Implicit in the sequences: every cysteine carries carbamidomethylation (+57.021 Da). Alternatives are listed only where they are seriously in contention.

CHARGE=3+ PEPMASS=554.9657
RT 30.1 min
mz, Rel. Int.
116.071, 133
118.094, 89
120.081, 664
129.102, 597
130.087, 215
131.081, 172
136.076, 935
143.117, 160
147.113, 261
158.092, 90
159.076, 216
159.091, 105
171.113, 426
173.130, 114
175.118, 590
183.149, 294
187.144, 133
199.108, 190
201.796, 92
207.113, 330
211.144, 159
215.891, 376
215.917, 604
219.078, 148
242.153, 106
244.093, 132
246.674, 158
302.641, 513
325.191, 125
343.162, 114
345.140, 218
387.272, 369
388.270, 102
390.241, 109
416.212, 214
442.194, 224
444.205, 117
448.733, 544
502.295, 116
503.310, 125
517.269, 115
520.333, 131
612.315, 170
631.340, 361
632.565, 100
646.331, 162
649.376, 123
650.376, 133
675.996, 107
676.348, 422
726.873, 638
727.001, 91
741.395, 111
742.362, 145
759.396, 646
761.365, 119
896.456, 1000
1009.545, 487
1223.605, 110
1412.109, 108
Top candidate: IPTGADVLHQEDIVR 0.99
PTMs: none
Molecular formula: C72H119N21O24
Calculated monoisotopic mass: 1661.8737 Da
Mass error: +1.0 ppm
Matched intensity: 44%
Bond coverage: 11 of 14
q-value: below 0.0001
Protein's organism: Echinococcus multilocularis
Precursor neutral mass: 1661.875 Da
Order not shown by the fragments: G4-A5, D6-V7, I13-V14
Explained peaks: 175.118 -> y1, 387.272 -> y3, 502.295 -> y4, 631.340 -> y5, 759.396 -> y6, 896.456 -> y7, 448.733 -> y7++, 1009.545 -> y8, 612.315 -> y10++, 676.348 -> y12++, 726.873 -> y13++, 517.269 -> y14+++, 211.144 -> b2, 158.092 -> y1-NH3, 741.395 -> y6-H2O, 742.362 -> y6-NH3, 183.149 -> a2, 244.093 -> int GAD, 343.162 -> int GADV, 345.140 -> int TGAD, 442.194 -> int PTGAD

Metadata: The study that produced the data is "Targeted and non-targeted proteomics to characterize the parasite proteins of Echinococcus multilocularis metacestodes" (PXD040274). The sample was obtained from Echinococcus multilocularis. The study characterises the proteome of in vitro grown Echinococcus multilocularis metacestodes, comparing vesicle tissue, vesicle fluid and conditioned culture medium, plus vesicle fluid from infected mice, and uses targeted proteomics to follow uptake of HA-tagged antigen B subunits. Recorded for this sample: material: metacestode vesicle tissue; method: nanoLC C18, Q Exactive, data-dependent label-free. The proteins were cleaved with trypsin. Fragmentation by HCD.